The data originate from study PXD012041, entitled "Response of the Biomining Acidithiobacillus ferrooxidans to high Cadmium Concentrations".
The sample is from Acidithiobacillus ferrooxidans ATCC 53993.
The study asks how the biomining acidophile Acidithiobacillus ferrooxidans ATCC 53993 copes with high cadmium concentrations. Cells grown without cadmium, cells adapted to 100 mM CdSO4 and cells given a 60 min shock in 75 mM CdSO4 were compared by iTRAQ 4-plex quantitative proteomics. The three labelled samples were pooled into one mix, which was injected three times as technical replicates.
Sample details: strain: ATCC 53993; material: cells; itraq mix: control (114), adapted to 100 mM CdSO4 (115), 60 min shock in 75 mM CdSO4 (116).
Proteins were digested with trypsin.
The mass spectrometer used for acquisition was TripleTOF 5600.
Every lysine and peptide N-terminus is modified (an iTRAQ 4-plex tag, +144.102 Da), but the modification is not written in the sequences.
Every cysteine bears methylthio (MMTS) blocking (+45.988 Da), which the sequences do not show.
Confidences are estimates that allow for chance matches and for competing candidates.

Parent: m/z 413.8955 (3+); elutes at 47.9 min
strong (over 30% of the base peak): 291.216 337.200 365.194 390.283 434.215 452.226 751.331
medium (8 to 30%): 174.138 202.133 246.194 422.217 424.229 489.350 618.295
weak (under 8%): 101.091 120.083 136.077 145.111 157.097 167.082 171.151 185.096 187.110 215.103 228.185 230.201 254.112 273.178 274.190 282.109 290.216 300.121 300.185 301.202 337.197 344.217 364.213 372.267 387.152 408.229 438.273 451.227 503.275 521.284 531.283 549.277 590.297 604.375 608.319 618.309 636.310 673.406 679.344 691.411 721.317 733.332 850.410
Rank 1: GYSPSDVVK
Estimated probability: 99%
Mods: only the fixed ones
Theoretical neutral mass: 1238.6750 Da
Intensity explained: 88%
Bonds covered: 8 of 8
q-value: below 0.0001
Source protein: Glutamine synthetase (glnA, P07804)
Protein positions: 2-10
Protein's organism: Acidithiobacillus ferrooxidans
Residues the ladder does not order: none
Fragment assignments:
| m/z | ion |
|---|---|
| 291.216 | y1 |
| 390.283 | y2 |
| 489.350 | y3 |
| 604.375 | y4 |
| 691.411 | y5 |
| 202.133 | b1 |
| 365.194 | b2 |
| 452.226 | b3 |
| 549.277 | b4 |
| 636.310 | b5 |
| 751.331 | b6 |
| 850.410 | b7 |
| 274.190 | y1-NH3 |
| 673.406 | y5-H2O |
| 434.215 | b3-H2O |
| 618.295 | b5-H2O |
| 733.332 | b6-H2O |
| 174.138 | a1 |
| 337.200 | a2 |
| 424.229 | a3 |
| 521.284 | a4 |
| 608.319 | a5 |
| 408.229 | precursor-NH3+++ |
| 215.103 | internal-DV |
| 282.109 | internal-PSD-H2O |
| 300.121 | internal-PSD |
| 387.152 | internal-SPSD |
| 136.077 | Imm-Y |